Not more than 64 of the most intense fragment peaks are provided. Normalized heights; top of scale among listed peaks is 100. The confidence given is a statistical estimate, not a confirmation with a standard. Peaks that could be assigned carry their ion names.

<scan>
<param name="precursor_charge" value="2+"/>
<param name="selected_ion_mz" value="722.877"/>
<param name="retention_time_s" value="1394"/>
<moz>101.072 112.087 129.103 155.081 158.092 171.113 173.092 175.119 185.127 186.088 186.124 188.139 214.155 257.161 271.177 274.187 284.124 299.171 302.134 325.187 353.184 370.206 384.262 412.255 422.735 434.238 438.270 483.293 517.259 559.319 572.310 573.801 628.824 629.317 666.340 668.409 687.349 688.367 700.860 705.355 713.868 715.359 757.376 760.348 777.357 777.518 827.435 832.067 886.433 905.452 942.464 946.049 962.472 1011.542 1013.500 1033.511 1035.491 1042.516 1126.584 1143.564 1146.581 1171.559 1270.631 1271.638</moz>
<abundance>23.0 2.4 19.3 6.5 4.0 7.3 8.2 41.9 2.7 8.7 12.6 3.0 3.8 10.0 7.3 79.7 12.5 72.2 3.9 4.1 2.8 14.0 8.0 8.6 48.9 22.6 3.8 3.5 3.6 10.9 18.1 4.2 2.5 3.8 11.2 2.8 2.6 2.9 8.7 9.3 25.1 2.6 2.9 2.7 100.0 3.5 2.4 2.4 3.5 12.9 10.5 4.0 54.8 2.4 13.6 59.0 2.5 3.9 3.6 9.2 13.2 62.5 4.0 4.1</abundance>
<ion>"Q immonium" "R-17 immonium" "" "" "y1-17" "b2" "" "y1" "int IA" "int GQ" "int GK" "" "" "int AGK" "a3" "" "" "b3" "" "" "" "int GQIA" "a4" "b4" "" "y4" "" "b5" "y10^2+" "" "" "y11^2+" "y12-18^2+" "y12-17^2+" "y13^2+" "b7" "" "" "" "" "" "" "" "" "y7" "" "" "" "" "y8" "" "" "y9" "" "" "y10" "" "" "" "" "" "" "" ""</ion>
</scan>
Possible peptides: {"LGQIAGKPMDTTGR": "90%"}
Calculated mass: 1443.7504 Da; Share of listed intensity explained: 54%; Bond coverage: 9 of 13; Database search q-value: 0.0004; Organism: Frankia alni; Observed mass: 1443.739 Da
Likely co-fragmented peptide: ATELADREGVEVR [z=2] - 173.092 -> b2 | 274.187 -> y2 | 302.134 -> b3 | 559.319 -> y5 | 688.367 -> y6 | 886.433 -> b8 | 1042.516 -> b10 | 1171.559 -> b11 | 1270.631 -> b12

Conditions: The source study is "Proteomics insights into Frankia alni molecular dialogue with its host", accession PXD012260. The sample was taken from Frankia alni ACN14a. Recorded for this sample: strain: ACN14a. Proteins were digested with trypsin. The data come from Q Exactive.